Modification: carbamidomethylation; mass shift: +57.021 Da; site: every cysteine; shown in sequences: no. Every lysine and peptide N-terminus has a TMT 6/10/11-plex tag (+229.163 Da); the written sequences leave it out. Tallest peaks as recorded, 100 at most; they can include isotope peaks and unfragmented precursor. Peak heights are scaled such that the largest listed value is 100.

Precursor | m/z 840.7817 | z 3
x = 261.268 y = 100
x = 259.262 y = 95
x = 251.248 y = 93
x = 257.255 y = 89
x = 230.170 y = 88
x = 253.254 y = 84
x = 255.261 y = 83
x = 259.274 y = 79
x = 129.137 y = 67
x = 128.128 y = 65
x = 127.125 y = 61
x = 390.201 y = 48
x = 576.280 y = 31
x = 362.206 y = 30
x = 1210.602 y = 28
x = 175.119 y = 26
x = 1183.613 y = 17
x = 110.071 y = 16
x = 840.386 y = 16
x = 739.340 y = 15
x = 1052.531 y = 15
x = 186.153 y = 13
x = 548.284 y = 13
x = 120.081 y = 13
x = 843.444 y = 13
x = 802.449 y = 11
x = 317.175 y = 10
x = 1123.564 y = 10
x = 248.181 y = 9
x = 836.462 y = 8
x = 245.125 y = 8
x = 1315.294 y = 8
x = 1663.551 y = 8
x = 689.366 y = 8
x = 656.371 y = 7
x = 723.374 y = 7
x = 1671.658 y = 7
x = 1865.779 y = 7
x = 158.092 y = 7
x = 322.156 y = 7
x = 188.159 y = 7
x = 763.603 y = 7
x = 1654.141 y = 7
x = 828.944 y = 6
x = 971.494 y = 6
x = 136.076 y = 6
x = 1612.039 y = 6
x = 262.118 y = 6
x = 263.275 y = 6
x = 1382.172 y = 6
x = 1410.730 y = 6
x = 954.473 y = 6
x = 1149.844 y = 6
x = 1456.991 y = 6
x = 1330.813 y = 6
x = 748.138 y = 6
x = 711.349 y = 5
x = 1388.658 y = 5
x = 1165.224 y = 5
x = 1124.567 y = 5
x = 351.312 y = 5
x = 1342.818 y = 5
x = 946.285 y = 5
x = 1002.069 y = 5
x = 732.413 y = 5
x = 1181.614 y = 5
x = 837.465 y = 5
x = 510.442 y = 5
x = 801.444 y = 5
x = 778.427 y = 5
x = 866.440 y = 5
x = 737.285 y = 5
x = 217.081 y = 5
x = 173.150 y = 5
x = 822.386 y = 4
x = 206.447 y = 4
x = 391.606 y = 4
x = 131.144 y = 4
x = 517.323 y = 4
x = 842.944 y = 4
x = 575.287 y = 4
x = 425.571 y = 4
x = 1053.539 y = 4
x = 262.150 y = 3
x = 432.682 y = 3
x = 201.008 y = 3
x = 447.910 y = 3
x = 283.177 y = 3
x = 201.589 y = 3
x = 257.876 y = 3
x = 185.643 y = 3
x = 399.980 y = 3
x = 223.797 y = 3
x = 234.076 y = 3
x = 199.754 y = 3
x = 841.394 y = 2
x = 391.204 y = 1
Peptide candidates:
1. CWYTLKSASEIFNSISR	0.99
Monoisotopic mass: 2519.3248 Da
Matched intensity: 37%
Bonds covered: 11 of 16
Protein: Uncharacterized protein (MGAL_10B060635, A0A8B6GB76)
Fragment assignments:
m/z 120.081: immonium F
m/z 127.125: tag reporter
m/z 128.128: tag reporter
m/z 129.137: tag reporter
m/z 131.144: tag reporter
m/z 136.076: immonium Y
m/z 158.092: y1-NH3
m/z 175.119: y1
m/z 230.170: cleaved tag
m/z 245.125: y2-NH3
m/z 262.150: y2
m/z 362.206: a1
m/z 390.201: b1
m/z 391.204: b1 13C
m/z 548.284: a2
m/z 576.280: b2
m/z 711.349: a3
m/z 723.374: y6
m/z 739.340: b3
m/z 778.427: b9^2
m/z 822.386: b4-H2O
m/z 836.462: y7
m/z 837.465: y7 13C
m/z 842.944: b10^2
m/z 1052.531: y9
m/z 1053.539: y9 13C
m/z 1123.564: y10
m/z 1124.567: y10 13C
m/z 1210.602: y11

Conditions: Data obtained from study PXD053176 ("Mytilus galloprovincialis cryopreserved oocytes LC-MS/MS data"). Species of origin: Mytilus galloprovincialis. Proteolysis was carried out with trypsin. The experiment used LTQ Orbitrap Elite as its mass spectrometer.